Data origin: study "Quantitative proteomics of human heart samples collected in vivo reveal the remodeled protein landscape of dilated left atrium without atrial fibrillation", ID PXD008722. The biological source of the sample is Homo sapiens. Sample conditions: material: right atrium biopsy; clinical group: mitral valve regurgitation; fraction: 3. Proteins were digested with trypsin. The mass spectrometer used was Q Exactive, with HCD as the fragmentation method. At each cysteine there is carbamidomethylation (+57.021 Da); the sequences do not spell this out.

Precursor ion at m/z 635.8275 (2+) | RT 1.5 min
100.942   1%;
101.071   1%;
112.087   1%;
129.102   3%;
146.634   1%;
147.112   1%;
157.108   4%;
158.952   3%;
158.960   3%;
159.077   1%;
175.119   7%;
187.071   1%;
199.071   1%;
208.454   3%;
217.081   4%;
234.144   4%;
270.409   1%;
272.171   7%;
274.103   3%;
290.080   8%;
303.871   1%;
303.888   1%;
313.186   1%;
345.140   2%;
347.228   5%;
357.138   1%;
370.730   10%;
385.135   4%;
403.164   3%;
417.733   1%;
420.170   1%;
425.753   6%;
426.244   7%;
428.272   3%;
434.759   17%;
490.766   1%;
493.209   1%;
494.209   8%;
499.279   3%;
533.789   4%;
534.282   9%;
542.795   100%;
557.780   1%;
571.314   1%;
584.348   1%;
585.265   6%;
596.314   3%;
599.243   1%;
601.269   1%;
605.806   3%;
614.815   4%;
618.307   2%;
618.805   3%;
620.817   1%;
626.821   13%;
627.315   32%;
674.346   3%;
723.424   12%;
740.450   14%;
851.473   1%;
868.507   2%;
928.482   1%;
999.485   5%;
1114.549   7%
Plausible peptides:
1. ADSEQPSKRPR 0.99
Modifications: none | Molecular formula: C51H87N19O19 | Calculated monoisotopic mass: 1269.6426 Da | Precursor mass error: -1.7 ppm | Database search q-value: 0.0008 | Species: Homo sapiens | Observed mass: 1269.640 Da
Peak labels:
m/z 101.071: Q immonium
m/z 112.087: R-NH3 immonium
m/z 157.108: y(1)-H2O
m/z 159.077: a(2)
m/z 175.119: y(1)
m/z 187.071: b(2)
m/z 199.071: int SE-H2O
m/z 217.081: int SE
m/z 272.171: y(2)
m/z 274.103: b(3)
m/z 313.186: int PSK
m/z 345.140: int SEQ
m/z 370.730: y(6)++
m/z 385.135: b(4)-H2O
m/z 425.753: y(7)-H2O++
m/z 426.244: y(7)-NH3++
m/z 428.272: y(3)
m/z 434.759: y(7)++
m/z 490.766: y(8)-NH3++
m/z 499.279: y(8)++
m/z 533.789: y(9)-H2O++
m/z 534.282: y(9)-NH3++
m/z 542.795: y(9)++
m/z 626.821: parent-H2O++
m/z 627.315: parent-NH3++
m/z 723.424: y(6)-NH3
m/z 740.450: y(6)
m/z 868.507: y(7)
m/z 999.485: b(9)